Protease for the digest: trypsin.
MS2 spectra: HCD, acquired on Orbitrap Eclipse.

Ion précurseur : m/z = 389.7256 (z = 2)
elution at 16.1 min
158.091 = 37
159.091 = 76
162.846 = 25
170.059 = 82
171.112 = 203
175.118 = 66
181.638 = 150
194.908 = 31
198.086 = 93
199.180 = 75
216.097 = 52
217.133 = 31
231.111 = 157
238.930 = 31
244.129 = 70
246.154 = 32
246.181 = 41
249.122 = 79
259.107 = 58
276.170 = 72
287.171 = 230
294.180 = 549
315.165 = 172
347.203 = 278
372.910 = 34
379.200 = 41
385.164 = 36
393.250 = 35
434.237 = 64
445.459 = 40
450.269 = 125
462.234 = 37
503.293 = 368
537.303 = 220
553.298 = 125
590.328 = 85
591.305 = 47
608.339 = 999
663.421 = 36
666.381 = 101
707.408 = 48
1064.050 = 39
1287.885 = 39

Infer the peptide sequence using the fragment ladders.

At charge 2+, a precursor m/z of 389.7256 gives a neutral mass of 777.437 Da.

y-ion ladder, read starting at the C-terminus, from H2O plus a proton (19.018):
y2 294.180: +275.162 = a gap (could be F + K, in either order)
y3 393.250: +99.070 = V
y4 450.269: +57.019 = G
y5 537.303: +87.034 = S
y6 608.339: +71.036 = A
y7 707.408: +99.069 = V
Remaining mass between the last y ion and MH+: 71.04 = A

So far the sequence reads AVASGV[275.162], with masses in place of the unread parts.

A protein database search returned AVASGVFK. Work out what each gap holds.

The gap of 275.162 is FK, calculated 275.163.
The whole peptide comes to 777.438 Da, against 777.437 measured.

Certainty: secure, 99%
Fragment ions: 171.112 b2, 198.086 int ASG-H2O, 216.097 int ASG, 244.129 int SGV, 276.170 y2-H2O, 294.180 y2, 315.165 int VASG, 393.250 y3, 450.269 y4, 537.303 y5, 590.328 y6-H2O, 591.305 y6-NH3, 608.339 y6, 707.408 y7